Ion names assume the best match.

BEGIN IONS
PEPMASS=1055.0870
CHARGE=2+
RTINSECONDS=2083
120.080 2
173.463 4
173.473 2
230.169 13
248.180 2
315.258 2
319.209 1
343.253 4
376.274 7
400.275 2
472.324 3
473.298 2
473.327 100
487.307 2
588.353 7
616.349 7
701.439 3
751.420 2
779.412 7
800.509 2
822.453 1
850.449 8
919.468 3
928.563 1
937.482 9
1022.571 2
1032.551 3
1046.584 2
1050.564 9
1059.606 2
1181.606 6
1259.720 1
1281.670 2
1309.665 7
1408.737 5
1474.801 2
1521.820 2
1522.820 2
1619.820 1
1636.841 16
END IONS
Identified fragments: {"230.169": "cleaved tag", "315.258": "a1", "343.253": "b1", "376.274": "y1", "400.275": "b2", "473.327": "y2", "487.307": "b3", "588.353": "y3", "616.349": "b4", "701.439": "y4", "751.420": "a5", "779.412": "b5", "800.509": "y5", "822.453": "a6", "850.449": "b6", "919.468": "b7-H2O", "928.563": "y6", "937.482": "b7", "1022.571": "a8", "1032.551": "b8-H2O", "1050.564": "b8", "1059.606": "y7", "1181.606": "b9", "1259.720": "y9", "1281.670": "a10", "1309.665": "b10", "1408.737": "b11", "1521.820": "b12", "1522.820": "b12 M+1", "1619.820": "b13-NH3", "1636.841": "b13"}
Putative IDs:
1. [+229.1629]-LGSEYASLMQVLDPK[+229.1629] (confident)
Modifications: a TMT 6/10/11-plex tag on the N-terminus and a TMT 6/10/11-plex tag on K15 | Formula: C89[13C]8H159N19[15N]2O28S | Calculated monoisotopic mass: 2108.1593 Da | Explained intensity: 92% | Bonds covered: 14 of 14 | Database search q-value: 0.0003 | Protein's organism: Chaetomium thermophilum | Observed mass: 2108.159 Da | Order not shown by the fragments: none

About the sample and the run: Sample species: Thermochaetoides thermophila. Recorded for this sample: strain: CGMCC 3.17990; material: mycelium; medium: CCM medium; time: 3 days growth; temperature: 30, 50 and 55 °C mixed in one TMT set; fraction: 12. Peptides were produced with trypsin as the protease. Fragmentation was carried out by HCD, with Q Exactive Plus as the instrument.